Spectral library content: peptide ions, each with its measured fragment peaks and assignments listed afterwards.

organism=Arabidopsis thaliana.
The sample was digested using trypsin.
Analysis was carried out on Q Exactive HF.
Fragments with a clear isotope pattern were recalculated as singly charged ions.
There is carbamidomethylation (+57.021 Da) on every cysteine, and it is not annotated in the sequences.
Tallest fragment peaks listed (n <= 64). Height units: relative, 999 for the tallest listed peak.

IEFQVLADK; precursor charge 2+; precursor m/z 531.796
83.6405 37
84.0451 30 E-H2O immonium
84.0815 45 K-NH3 immonium
86.0970 999 L/I immonium
101.0713 58 Q immonium
102.0553 55 E immonium
110.0714 15
115.0863 10
120.0810 173 F immonium
129.1022 83 y1-H2O
130.0863 79 y1-NH3
136.0759 56
147.1130 93 y1
157.1339 68 internal-LA-CO
165.1021 44
175.1190 32
185.1283 39 internal-LA
185.1647 96 internal-VL-CO
187.1440 11
197.1280 30
199.1804 13
201.1230 31
213.1595 68 internal-VL
215.1390 548 a2
222.7008 13
228.1340 28 internal-QV
229.1179 12
231.1139 14
233.1636 12
243.1340 441 b2
244.1334 30
244.1646 27
259.1074 25
262.1396 57 y2
276.1338 130 internal-FQ
333.1764 115 y3
341.2161 13 internal-QVL
375.2025 80 internal-FQV
387.1651 30 internal-EFQ-H2O
390.2042 15 b3
399.2230 10 internal-VLAD
405.1765 30 internal-EFQ
416.1817 11
426.7656 45
446.2617 189 y4
466.2072 10
486.2344 26
488.2802 29
504.2440 15 internal-EFQV
545.3297 174 y5
559.3290 11
655.3757 13 y6-H2O
656.3622 58 y6-NH3
673.3913 88 y6
674.3634 11
713.4246 10
721.3076 11
741.4208 14
785.4139 11
820.4565 600 y7
931.4885 11 y8-H2O
949.4949 235 y8
Certainty: 99%